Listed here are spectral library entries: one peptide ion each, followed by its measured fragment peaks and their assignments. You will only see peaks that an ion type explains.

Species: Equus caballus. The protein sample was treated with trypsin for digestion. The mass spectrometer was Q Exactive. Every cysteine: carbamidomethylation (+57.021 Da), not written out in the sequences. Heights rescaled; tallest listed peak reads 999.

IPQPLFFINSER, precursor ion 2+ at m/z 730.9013
101.071:301 <imm. Q> / 120.081:471 <imm. F>
175.119:286 <y1> / 183.149:272 <a2>
211.144:275 <b2> / 765.389:192 <y6>
912.454:241 <y7> / 1122.593:999 <y9>
Confidence: very high, 99%